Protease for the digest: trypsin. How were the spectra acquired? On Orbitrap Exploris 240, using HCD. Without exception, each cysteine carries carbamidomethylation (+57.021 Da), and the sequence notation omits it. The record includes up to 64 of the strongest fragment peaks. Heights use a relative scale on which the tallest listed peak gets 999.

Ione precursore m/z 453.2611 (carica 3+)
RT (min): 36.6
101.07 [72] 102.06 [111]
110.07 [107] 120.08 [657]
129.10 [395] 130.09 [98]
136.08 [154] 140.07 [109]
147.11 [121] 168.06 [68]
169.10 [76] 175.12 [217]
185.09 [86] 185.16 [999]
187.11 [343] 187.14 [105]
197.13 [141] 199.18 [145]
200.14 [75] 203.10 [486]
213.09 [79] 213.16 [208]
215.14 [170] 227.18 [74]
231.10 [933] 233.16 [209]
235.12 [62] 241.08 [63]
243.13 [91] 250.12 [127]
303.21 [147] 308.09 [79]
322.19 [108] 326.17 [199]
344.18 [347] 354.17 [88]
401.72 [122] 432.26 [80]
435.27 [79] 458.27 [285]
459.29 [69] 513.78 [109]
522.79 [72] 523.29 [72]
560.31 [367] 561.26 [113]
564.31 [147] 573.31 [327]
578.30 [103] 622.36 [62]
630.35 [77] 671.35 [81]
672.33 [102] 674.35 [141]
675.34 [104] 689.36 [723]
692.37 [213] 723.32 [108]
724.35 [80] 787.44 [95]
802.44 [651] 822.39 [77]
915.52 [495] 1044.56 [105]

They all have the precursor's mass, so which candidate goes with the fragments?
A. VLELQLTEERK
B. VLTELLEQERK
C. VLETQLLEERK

B, VLTELLEQERK. Matched fragment ions of the b and y series: 5 for A, 13 for B and 7 for C.

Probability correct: 0.99
What each peak is: imm Q 101.07, imm E 102.06, y1-H2O 129.10, y1-NH3 130.09, y1 147.11, a2 185.16, int LT-CO 187.14, int LT-H2O 197.13, int LL-CO 199.18, int TE-CO 203.10, int TE-H2O 213.09, b2 213.16, int LT 215.14, int LL 227.18, int TE 231.10, int EL 243.13, y2 303.21, int LTE-H2O 326.17, int LTE 344.18, y6 2+ 401.72, y3 432.26, y7 2+ 458.27, y8-H2O 2+ 513.78, y8 2+ 522.79, y8 2+ isotope 523.29, y4 560.31, y9-H2O 2+ 564.31, y9 2+ 573.31, y5-H2O 671.35, y5-NH3 672.33, y5 689.36, y6 802.44, y7 915.52, y8 1044.56